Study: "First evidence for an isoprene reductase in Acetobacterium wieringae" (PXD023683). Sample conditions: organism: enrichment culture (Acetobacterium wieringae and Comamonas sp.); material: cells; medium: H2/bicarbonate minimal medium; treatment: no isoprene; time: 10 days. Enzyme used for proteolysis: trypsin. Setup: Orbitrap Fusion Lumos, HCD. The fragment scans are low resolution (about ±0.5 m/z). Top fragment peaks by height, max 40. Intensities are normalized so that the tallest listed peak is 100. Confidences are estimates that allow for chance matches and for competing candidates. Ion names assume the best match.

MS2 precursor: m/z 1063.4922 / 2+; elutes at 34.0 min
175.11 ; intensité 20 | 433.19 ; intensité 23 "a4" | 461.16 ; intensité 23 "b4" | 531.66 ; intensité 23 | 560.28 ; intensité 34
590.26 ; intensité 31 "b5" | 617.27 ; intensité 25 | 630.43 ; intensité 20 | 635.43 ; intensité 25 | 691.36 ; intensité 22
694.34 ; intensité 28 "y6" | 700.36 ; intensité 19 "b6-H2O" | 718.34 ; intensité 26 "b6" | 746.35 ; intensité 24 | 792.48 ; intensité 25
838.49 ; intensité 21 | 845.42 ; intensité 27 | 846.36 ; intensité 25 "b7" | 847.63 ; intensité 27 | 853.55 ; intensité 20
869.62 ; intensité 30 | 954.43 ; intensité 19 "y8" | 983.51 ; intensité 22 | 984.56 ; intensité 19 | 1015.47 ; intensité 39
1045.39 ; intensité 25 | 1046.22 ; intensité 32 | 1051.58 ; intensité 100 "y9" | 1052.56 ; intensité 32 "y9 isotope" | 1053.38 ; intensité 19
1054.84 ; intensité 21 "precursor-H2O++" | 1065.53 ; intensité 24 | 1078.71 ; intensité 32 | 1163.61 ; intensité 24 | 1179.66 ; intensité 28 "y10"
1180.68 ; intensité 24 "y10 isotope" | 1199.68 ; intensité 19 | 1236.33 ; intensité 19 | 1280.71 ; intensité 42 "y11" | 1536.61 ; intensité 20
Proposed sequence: PSFEEQQTQPEMFETGIK
Assignment confidence: 90%
Also possible: none found
PTMs: none; Monoisotopic mass: 2124.9674 Da; Precursor mass error: +1.2 ppm; Cleavage: one end was not made by the enzyme; Residues the ladder does not order: P1-E4, E11-M12, F13-K18